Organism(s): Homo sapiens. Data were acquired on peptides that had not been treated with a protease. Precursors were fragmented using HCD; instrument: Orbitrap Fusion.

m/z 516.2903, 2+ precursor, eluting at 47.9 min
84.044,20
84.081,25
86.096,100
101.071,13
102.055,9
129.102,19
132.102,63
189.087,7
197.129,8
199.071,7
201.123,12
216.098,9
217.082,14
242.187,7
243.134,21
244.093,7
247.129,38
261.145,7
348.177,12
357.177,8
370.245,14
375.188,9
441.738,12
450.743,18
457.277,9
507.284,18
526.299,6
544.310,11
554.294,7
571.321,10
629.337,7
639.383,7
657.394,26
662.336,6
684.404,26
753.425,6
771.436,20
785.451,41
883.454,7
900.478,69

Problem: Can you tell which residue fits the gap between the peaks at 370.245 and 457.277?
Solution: It works out to 87.032, which fits serine (S) (residue mass 87.032).

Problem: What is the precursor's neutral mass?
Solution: 1030.566 Da = 2 × (m/z − 1.00728).

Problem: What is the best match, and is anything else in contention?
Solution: KLQSSIQDL (99%)

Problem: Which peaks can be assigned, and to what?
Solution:
132.10  y1
247.13  y2
375.19  y3
662.34  y6
242.19  b2
370.25  b3
457.28  b4
544.31  b5
657.39  b6
785.45  b7
900.48  b8
450.74  b8++
357.18  y3-H2O
526.30  b5-H2O
639.38  b6-H2O
883.45  b8-NH3
441.74  b8-H2O++
507.28  precursor-H2O++
201.12  int SI
216.10  int QS
244.09  int QD
84.04  immonium Q-NH3
84.08  immonium K-NH3
86.10  immonium L/I
101.07  immonium Q
Probable second peptide in the scan: KLSQNISEL (2+), giving y2 261.15, y3 348.18, b5 571.32, b6 684.40, b7 771.44